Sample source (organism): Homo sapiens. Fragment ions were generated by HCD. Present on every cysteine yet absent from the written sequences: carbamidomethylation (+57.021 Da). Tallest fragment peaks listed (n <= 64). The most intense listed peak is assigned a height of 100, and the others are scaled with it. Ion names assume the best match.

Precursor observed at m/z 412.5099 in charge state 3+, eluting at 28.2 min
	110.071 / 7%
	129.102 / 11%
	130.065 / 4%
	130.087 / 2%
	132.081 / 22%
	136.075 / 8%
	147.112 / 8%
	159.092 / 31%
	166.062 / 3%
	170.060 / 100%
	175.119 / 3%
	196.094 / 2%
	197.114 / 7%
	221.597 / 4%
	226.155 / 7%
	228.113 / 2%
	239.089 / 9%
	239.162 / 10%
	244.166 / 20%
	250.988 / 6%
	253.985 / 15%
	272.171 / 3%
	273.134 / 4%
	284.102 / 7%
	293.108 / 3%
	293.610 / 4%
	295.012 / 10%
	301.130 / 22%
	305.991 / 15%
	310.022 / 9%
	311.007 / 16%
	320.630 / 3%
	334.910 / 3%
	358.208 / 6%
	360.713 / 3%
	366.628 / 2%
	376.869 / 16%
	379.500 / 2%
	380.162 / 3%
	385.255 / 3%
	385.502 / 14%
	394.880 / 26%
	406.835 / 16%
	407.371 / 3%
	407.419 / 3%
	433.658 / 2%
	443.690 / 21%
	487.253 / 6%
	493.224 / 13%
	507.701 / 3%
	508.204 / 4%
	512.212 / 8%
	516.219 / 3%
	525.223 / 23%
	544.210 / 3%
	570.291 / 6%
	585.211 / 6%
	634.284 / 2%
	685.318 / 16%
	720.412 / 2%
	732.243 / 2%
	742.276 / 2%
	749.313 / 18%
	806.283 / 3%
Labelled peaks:
y1 +K	147.112
y2 +P	244.166
y3 +N	358.208
y4 +E	487.253
y5 +M[Oxidation]	634.284
y6 +D	749.313
y7(2+) +H	443.690
y8(2+) +Y	525.223
y1-18	129.102
y1-17	130.087
y2-18	226.155
y5-64	570.291
y6-64	685.318
y8-64(2+)	493.224
y8-18(2+)	516.219
prec-17(3+)	406.835
imm. H	110.071
imm. Y	136.075
imm. W	159.092
Suggested sequence: WYHDM[Oxidation]ENPK
Chance of being right: 99%
Other possibilities: -
Mods: oxidation on M5
Theoretical neutral mass: 1234.5077 Da
Error: +0.1 ppm
Intensity explained: 36%
Backbone bonds with an ion: 8 of 8
Organism: Homo sapiens
Order not shown by the fragments: none